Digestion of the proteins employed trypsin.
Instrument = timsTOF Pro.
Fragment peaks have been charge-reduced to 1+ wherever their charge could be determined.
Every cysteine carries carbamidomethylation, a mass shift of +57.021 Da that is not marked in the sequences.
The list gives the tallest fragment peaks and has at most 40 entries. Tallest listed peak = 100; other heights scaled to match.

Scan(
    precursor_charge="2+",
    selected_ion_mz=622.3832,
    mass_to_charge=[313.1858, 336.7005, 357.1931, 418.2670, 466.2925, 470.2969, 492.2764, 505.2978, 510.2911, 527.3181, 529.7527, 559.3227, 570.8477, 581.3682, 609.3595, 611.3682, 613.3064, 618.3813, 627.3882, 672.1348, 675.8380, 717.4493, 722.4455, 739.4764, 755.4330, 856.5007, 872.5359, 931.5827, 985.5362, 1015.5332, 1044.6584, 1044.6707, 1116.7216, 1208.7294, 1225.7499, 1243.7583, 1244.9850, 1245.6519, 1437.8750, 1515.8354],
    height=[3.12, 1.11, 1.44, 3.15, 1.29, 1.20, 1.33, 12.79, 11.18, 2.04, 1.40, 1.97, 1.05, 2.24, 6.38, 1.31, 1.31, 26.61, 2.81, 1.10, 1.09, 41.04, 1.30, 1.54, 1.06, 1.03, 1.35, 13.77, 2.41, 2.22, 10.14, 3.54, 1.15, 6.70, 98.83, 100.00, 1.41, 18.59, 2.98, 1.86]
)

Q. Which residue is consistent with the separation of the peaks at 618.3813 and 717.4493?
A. The residue matching the gap of 99.0680 is valine (V), residue mass 99.0684.

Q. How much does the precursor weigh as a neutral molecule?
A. The neutral mass is 1242.752 Da, from (m/z − 1.00728) × 2.

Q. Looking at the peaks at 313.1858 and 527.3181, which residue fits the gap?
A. The step is 214.1323; lysine (K) with hydroxyisobutyrylation has residue mass 214.1317 and matches it.

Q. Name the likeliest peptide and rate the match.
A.
#1 QALK(hib)VLSGTLK	probable, 90%

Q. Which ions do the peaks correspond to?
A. 1243.7583 (precursor), 717.4493 (y_7), 618.3813 (y_6), 931.5827 (y_8), 505.2978 (y_5), 510.2911 (b_4-NH3), 609.3595 (b_5-NH3), 1044.6707 (y_9), 418.2670 (y_4), 313.1858 (b_3), 527.3181 (b_4), 739.4764 (b_6), 722.4455 (b_6-NH3), 466.2925 (y_8²⁺)